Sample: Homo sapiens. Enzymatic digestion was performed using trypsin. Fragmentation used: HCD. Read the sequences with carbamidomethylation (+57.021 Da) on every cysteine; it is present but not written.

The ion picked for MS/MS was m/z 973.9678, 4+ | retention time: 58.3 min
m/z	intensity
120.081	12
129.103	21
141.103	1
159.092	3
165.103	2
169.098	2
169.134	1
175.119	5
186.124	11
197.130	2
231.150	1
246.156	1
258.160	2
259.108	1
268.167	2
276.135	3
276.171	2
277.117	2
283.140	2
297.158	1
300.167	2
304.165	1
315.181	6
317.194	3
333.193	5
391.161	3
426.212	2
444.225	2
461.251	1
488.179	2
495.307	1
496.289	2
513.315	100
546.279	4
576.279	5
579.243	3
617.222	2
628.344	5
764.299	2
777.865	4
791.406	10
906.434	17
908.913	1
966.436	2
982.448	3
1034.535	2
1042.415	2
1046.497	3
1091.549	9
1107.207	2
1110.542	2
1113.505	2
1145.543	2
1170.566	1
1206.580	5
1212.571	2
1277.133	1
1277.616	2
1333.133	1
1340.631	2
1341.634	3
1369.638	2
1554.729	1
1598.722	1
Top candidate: GKFQDNFEFVQWFKKFFDANYDGKDYDPVAAR (prob. 99%)
Precursor error: +2.5 ppm
Cleavages seen: 24 of 31
Protein match: Microtubule-associated protein RP/EB family member 1 (MAPRE1, Q15691)
Position in protein: 99-130
Taxon: Homo sapiens
Measured neutral mass: 3891.842 Da
Residues the ladder does not order: G1-K2, N6-E8, W12-F13, F17-D18, A19-N20, P28-V29
Peak labels:
mz,ion
120.081,imm F
159.092,imm W
169.098,b2-NH3
169.134,int. PV-CO
175.119,y1
186.124,b2
197.130,int. PV
246.156,y2
259.108,int. FE-H2O
268.167,int. PVA
276.135,int. FQ
276.171,int. KF
277.117,int. FE
300.167,y3-NH3
315.181,b3-H2O
317.194,y3
333.193,b3
391.161,int. FQD
444.225,b4-NH3
461.251,b4
496.289,y5-NH3
513.315,y5
546.279,y10++
576.279,b5
628.344,y6
777.865,y14++
791.406,y7
906.434,y8
908.913,y16++
966.436,b8
982.448,y17++
1034.535,y9
1046.497,y18++
1091.549,y10
1110.542,y19++
1113.505,b9
1206.580,y11
1212.571,b10
1340.631,b11
1341.634,b11 13C
1369.638,y12
1554.729,y14